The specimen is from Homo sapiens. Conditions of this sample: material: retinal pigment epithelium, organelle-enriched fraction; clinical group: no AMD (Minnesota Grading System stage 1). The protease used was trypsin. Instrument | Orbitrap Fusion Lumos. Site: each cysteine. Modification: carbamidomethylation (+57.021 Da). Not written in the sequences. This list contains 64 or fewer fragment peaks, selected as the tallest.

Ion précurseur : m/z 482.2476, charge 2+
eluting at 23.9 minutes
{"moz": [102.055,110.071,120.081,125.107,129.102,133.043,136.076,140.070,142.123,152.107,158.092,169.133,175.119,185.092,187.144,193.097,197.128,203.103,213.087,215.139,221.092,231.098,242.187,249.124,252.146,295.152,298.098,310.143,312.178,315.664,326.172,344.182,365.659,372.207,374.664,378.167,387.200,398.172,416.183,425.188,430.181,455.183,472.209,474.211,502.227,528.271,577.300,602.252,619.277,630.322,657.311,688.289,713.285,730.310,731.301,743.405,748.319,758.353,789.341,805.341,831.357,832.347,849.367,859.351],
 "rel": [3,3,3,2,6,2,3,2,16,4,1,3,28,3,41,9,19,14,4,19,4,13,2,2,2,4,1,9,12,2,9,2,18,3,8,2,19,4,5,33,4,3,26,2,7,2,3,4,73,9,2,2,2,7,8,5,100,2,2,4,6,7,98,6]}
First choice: GYLKDPDR - 90%
Molecular formula: C42H66N12O14; Calculated mass: 962.4821 Da; Bonds covered: 5 of 7; Protein match: Long-chain-fatty-acid--CoA ligase 6 (ACSL6, Q9UKU0); Position in protein: 518-525; Taxon: Homo sapiens
Fragment annotation: 175.119 y1, 387.200 y3, 193.097 a2, 630.322 y5, 502.227 y4, 743.405 y6, 221.092 b2, 136.076 Imm-Y, 577.300 b5, 372.207 y6 2+, 315.664 y5 2+, 158.092 y1-NH3
Apparently also in the isolation window: ITEFCHR [z=2] - 215.139 b2, 312.178 y2, 344.182 b3, 472.209 y3, 619.277 y4, 748.319 y5, 849.367 y6